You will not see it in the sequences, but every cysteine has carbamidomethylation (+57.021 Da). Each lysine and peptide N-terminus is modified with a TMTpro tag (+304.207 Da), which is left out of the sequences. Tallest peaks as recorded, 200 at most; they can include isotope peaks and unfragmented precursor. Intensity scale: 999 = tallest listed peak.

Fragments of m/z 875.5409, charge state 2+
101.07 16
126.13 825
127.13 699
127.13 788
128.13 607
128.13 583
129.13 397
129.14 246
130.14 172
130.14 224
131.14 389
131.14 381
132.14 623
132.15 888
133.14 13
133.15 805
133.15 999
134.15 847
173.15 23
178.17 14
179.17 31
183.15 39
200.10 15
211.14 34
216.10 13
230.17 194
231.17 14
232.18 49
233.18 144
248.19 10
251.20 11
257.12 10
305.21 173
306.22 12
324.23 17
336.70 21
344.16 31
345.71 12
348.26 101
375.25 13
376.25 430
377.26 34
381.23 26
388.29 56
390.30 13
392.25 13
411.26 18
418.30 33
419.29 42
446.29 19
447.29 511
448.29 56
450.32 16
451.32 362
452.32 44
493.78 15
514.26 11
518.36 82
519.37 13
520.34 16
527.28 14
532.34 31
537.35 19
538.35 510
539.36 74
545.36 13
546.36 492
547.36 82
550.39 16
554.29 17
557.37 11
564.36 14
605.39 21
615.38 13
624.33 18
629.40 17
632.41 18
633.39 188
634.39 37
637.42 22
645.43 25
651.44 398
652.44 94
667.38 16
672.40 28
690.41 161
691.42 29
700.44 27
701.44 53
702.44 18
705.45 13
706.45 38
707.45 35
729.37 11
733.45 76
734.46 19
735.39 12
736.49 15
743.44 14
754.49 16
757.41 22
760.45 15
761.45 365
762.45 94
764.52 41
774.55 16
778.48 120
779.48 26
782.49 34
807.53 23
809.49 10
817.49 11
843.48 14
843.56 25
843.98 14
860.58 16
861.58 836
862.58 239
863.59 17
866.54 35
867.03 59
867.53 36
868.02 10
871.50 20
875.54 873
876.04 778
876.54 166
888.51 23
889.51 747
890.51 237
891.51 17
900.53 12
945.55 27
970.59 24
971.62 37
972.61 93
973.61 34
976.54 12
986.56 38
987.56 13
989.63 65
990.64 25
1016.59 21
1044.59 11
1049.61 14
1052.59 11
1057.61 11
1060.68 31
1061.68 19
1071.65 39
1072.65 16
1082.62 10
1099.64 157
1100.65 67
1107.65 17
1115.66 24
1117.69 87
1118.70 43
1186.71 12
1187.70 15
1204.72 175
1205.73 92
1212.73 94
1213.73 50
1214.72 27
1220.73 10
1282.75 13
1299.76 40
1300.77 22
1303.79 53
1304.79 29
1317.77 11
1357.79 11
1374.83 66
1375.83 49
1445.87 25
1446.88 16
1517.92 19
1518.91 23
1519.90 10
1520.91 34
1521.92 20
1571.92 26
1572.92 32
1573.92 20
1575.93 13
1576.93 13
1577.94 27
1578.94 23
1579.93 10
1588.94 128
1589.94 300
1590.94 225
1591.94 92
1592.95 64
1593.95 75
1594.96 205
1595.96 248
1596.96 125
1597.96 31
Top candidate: AAVSGAQPILSK (high, 99%)
PTMs: only the fixed ones; Chemical formula: C66[13C]14H138N16[15N]4O22; Precursor error: +1.5 ppm; Backbone bonds with an ion: 11 of 11; Protein match: Perilipin-3 (PLIN3, O60664); Precursor neutral mass: 1749.067 Da
Fragment annotation:
imm Q: 101.07
tag reporter: 126.13
tag reporter: 127.13
tag reporter: 127.13
tag reporter: 128.13
tag reporter: 128.13
tag reporter: 129.13
tag reporter: 129.14
tag reporter: 130.14
tag reporter: 130.14
tag reporter: 131.14
tag reporter: 131.14
tag reporter: 132.14
tag reporter: 132.15
tag reporter: 133.14
tag reporter: 133.15
tag reporter: 133.15
tag reporter: 134.15
int(PI-CO): 183.15
int(AQ): 200.10
int(PI): 211.14
int(SGA): 216.10
int(GAQ): 257.12
cleaved tag: 305.21
cleaved tag 13C: 306.22
int(PIL): 324.23
int(SGAQ): 344.16
a1: 348.26
b1: 376.25
b1 13C: 377.26
int(PILS): 411.26
a2: 419.29
b2: 447.29
b2 13C: 448.29
y1: 451.32
y1 13C: 452.32
a3: 518.36
a3 13C: 519.37
y2-H2O: 520.34
y2: 538.35
y2 13C: 539.36
b3: 546.36
b3 13C: 547.36
a4: 605.39
b4-H2O: 615.38
b4: 633.39
b4 13C: 634.39
y3: 651.44
y3 13C: 652.44
b5-H2O: 672.40
b5: 690.41
b5 13C: 691.42
a6: 733.45
a6 13C: 734.46
b6-H2O: 743.44
b6: 761.45
b6 13C: 762.45
y4: 764.52
y5-H2O: 843.56
y5: 861.58
y5 13C: 862.58
y5 13C2: 863.59
precursor-H2O 2+: 866.54
precursor-NH3 2+: 867.03
precursor-NH3 2+ 13C: 867.53
b7-H2O: 871.50
precursor 2+: 875.54
precursor 2+ 13C: 876.04
precursor 2+ 13C2: 876.54
b7: 889.51
b7 13C: 890.51
b7 13C2: 891.51
y6-H2O: 971.62
y6-NH3: 972.61
y6-NH3 13C: 973.61
b8: 986.56
b8 13C: 987.56
y6: 989.63
y6 13C: 990.64
y7: 1060.68
y7 13C: 1061.68
a9: 1071.65
a9 13C: 1072.65
b9-NH3: 1082.62
b9: 1099.64
b9 13C: 1100.65
y8: 1117.69
y8 13C: 1118.70
y9-H2O: 1186.71
y9-NH3: 1187.70
y9: 1204.72
y9 13C: 1205.73
b10: 1212.73
b10 13C: 1213.73
b11: 1299.76
b11 13C: 1300.77
y10: 1303.79
y10 13C: 1304.79
y11: 1374.83
y11 13C: 1375.83

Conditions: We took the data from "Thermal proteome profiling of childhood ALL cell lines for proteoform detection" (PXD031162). The sample was sourced from Homo sapiens. Digestion was done with trypsin. The instrument in this experiment was Q Exactive HF; ions were fragmented by HCD.